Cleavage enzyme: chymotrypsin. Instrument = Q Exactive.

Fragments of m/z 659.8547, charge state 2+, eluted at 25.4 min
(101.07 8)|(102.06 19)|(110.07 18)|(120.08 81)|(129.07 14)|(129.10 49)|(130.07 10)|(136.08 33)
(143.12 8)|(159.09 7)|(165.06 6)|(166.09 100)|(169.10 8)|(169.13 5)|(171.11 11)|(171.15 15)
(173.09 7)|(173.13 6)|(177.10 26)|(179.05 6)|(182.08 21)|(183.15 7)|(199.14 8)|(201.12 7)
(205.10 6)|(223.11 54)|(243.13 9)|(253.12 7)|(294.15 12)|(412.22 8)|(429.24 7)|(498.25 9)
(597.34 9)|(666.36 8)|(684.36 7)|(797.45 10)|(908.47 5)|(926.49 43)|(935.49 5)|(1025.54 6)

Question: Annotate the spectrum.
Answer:
m/z 166.09: y1
m/z 223.11: y2
m/z 294.15: y3
m/z 429.24: b4
m/z 597.34: b6
m/z 684.36: b7
m/z 797.45: b8
m/z 926.49: b9
m/z 1025.54: b10
m/z 205.10: y2-H2O
m/z 412.22: b4-NH3
m/z 666.36: b7-H2O
m/z 908.47: b9-H2O
m/z 101.07: internal-AG-CO
m/z 129.07: internal-AG
m/z 143.12: internal-VA-CO
m/z 169.10: internal-PA
m/z 171.11: internal-VA
m/z 173.13: internal-SL-CO
m/z 201.12: internal-SL
m/z 243.13: internal-LE
m/z 498.25: internal-PASLE
m/z 102.06: immonium E
m/z 120.08: immonium F

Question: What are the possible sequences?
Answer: KVSNPASLEVAGF, secure, 99%

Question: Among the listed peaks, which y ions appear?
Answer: y1, y2 and y3.

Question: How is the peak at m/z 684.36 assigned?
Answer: m/z 684.36 = b7; the first 7 residues (KVSNPAS), charge 1+.